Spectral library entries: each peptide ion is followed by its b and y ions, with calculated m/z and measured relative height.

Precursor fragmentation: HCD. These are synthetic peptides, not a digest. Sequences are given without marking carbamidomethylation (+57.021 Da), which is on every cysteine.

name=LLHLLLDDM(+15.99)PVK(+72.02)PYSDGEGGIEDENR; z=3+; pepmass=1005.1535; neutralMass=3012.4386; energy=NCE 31
1537.640 = 100 [y14]
769.324 = 79 [y14++]
1080.576 = 68 [b9]
1075.465 = 47 [y10]
889.401 = 44 [y8]
1277.524 = 33 [y12]
1476.813 = 30 [b12]
175.119 = 27 [y1]
933.540 = 26 [b8]
662.274 = 25 [y5]
533.231 = 24 [y4]
1276.697 = 24 [b11]
364.234 = 24 [b3]
590.402 = 21 [b5]
703.487 = 19 [b6]
869.382 = 19 [y15++]
540.792 = 18 [b9++]
832.380 = 17 [y7]
1190.492 = 17 [y11]
477.318 = 16 [b4]
289.162 = 16 [y2]
818.513 = 13 [b7]
418.204 = 11 [y3]
1737.756 = 11 [y15]
1018.444 = 10 [y9]
967.442 = 9 [y17++]
738.910 = 9 [b12++]
1440.587 = 7 [y13]
775.358 = 6 [y6]
638.852 = 6 [b11++]
787.437 = 5 [b13++]
467.274 = 5 [b8++]
388.183 = 5 [y6++]
227.175 = 4 [b2]
1325.613 = 3 [y23++]
267.119 = 2 [y4++]
589.318 = 2 [b10++]
639.266 = 2 [y12++]
1736.929 = 2 [b14]
595.750 = 2 [y11++]
1933.877 = 2 [y17]
720.797 = 1 [y13++]
1176.593 = 1 [b21++]
998.508 = 1 [b17++]
1040.960 = 1 [y18++]
1212.529 = 1 [y21++]
912.484 = 1 [b15++]

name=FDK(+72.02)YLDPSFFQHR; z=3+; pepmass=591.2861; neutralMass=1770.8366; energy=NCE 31
175.119 = 100 [y1]
459.733 = 89 [y7++]
587.305 = 71 [y4]
312.178 = 68 [y2]
918.458 = 47 [y7]
463.219 = 47 [b3]
821.405 = 37 [y6]
294.156 = 31 [y4++]
263.103 = 24 [b2]
734.373 = 23 [y5]
440.236 = 19 [y3]
626.282 = 18 [b4]
1033.485 = 15 [y8]
517.246 = 13 [y8++]
854.393 = 10 [b6]
411.206 = 8 [y6++]
367.690 = 6 [y5++]
1038.478 = 3 [b8]
1185.546 = 3 [b9]
519.743 = 2 [b8++]
755.378 = 2 [y11++]
1146.569 = 1 [y9]
1309.632 = 1 [y10]
739.366 = 1 [b5]

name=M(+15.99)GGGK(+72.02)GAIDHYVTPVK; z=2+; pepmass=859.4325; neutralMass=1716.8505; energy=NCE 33
343.234 = 100 [y3]
147.113 = 64 [y1]
444.282 = 42 [y4]
1199.642 = 30 [y11]
205.064 = 23 [b2]
600.325 = 17 [y11++]
843.472 = 17 [y7]
958.499 = 14 [y8]
319.107 = 12 [b4]
246.181 = 11 [y2]
519.223 = 10 [b5]
1071.583 = 10 [y9]
706.413 = 9 [y6]
543.350 = 9 [y5]
262.086 = 9 [b3]
637.795 = 6 [b12++]

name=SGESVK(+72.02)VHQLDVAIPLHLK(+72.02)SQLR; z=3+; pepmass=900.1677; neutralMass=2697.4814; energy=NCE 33
1163.690 = 100 [y9]
582.348 = 45 [y9++]
477.280 = 33 [y7++]
953.553 = 27 [y7]
816.494 = 26 [y6]
1422.722 = 23 [b13]
703.410 = 20 [y5]
569.299 = 18 [b10++]
175.119 = 17 [y1]
970.557 = 13 [y16++]
1252.617 = 13 [b11]
1535.806 = 12 [b14]
288.203 = 10 [y2]
1347.811 = 9 [y11]
626.812 = 9 [b11++]
503.294 = 9 [y4]
1351.685 = 8 [b12]
1066.637 = 8 [y8]
896.447 = 7 [b8]
1020.092 = 7 [y17++]
1276.774 = 7 [y10]
274.103 = 6 [b3]
1137.590 = 6 [b10]
1024.506 = 5 [b9]
676.346 = 5 [b12++]
361.135 = 5 [b4]
145.061 = 4 [b2]
1120.150 = 4 [y18++]
638.890 = 4 [y10++]
1446.879 = 3 [y12]
759.388 = 3 [b7]
660.320 = 3 [b6]
460.204 = 3 [b5]
711.865 = 3 [b13++]
1561.906 = 3 [y13]
533.822 = 2 [y8++]

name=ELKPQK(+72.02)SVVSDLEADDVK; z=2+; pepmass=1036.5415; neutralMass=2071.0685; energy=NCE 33
991.458 = 100 [y9]
1276.627 = 99 [y12]
246.181 = 91 [y2]
1701.854 = 76 [y15]
147.113 = 67 [y1]
547.272 = 63 [y5]
1090.526 = 52 [y10]
361.208 = 52 [y3]
789.399 = 51 [y7]
851.431 = 46 [y15++]
1189.595 = 33 [y11]
676.315 = 32 [y6]
1476.743 = 31 [y13]
915.478 = 30 [y16++]
1283.684 = 25 [b11]
243.134 = 23 [b2]
476.235 = 18 [y4]

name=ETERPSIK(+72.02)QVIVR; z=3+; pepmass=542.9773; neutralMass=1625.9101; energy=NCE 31
614.398 = 100 [y5]
486.340 = 67 [y4]
387.271 = 55 [y3]
175.119 = 42 [y1]
814.515 = 31 [y6]
698.917 = 28 [y11++]
274.187 = 25 [y2]
749.441 = 18 [y12++]
407.761 = 14 [y6++]
507.267 = 13 [b8++]
231.098 = 11 [b2]
700.326 = 11 [b6]
556.345 = 5 [y9++]
634.396 = 4 [y10++]
464.303 = 3 [y7++]
1013.526 = 3 [b8]
613.294 = 3 [b5]
927.599 = 3 [y7]
243.674 = 2 [y4++]
194.139 = 2 [y3++]
1141.585 = 2 [b9]
307.703 = 2 [y5++]
516.241 = 1 [b4]
360.140 = 1 [b3]
620.830 = 1 [b10++]
677.372 = 1 [b11++]
350.667 = 1 [b6++]
1111.683 = 1 [y9]
1014.631 = 1 [y8]

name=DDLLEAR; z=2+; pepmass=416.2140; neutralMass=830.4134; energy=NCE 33
488.283 = 100 [y4]
246.156 = 75 [y2]
375.199 = 74 [y3]
175.119 = 62 [y1]
601.367 = 46 [y5]
231.061 = 34 [b2]
344.145 = 8 [b3]
716.394 = 4 [y6]
586.272 = 2 [b5]

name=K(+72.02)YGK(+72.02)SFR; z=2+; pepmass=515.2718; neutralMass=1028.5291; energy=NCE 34
666.357 = 100 [y5]
829.420 = 55 [y6]
175.119 = 11 [y1]
409.219 = 10 [y3]
421.208 = 6 [b3]
609.336 = 5 [y4]
364.187 = 4 [b2]
322.187 = 3 [y2]
415.214 = 1 [y6++]
621.324 = 1 [b4]
708.356 = 1 [b5]
333.682 = 1 [y5++]

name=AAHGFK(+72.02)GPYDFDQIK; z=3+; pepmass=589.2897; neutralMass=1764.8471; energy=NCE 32
741.368 = 100 [b7]
765.378 = 84 [y6]
147.113 = 49 [y1]
650.351 = 45 [y5]
503.282 = 41 [y4]
928.441 = 39 [y7]
419.714 = 38 [b8++]
484.230 = 38 [b5]
513.251 = 38 [y8++]
684.346 = 37 [b6]
280.140 = 25 [b3]
260.197 = 24 [y2]
371.188 = 24 [b7++]
1025.494 = 21 [y8]
337.162 = 19 [b4]
388.255 = 14 [y3]
1082.515 = 12 [y9]
383.193 = 7 [y6++]
342.677 = 7 [b6++]
143.081 = 6 [b2]
558.759 = 4 [b10++]
541.761 = 4 [y9++]
1116.511 = 3 [b10]
1001.484 = 3 [b9]
325.679 = 3 [y5++]
1378.606 = 2 [b12]
464.724 = 2 [y7++]
743.864 = 2 [y12++]
838.421 = 1 [b8]
810.378 = 1 [b14++]